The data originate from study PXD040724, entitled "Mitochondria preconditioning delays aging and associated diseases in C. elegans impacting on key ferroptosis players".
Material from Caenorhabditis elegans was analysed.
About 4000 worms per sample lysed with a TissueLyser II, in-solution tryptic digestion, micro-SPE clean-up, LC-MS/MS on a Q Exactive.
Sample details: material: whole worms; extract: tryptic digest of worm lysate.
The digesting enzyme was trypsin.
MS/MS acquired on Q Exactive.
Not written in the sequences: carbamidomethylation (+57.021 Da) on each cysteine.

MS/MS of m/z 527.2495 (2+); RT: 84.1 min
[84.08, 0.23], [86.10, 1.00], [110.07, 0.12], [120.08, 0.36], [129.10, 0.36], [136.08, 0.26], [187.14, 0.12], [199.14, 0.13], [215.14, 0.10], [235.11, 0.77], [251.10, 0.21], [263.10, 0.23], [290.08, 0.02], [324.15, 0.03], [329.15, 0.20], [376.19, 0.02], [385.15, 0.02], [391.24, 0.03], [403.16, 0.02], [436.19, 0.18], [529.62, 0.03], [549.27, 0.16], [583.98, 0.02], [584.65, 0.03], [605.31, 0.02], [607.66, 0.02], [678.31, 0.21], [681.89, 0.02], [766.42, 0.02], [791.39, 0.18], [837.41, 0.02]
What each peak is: [(84.08, "Imm-K-17"), (86.10, "Imm-L/I"), (120.08, "Imm-F"), (129.10, "y1-18"), (235.11, "a2"), (263.10, "b2"), (290.08, "internal CE"), (376.19, "b3"), (385.15, "internal EIC-18"), (403.16, "internal EIC"), (436.19, "y3"), (549.27, "y4"), (678.31, "y5"), (791.39, "y6")]
Hits:
1. DFIEICEK | 99%
Formula: C46H72N10O16S
Mass error: -0.4 ppm
Neutral mass: 1052.484 Da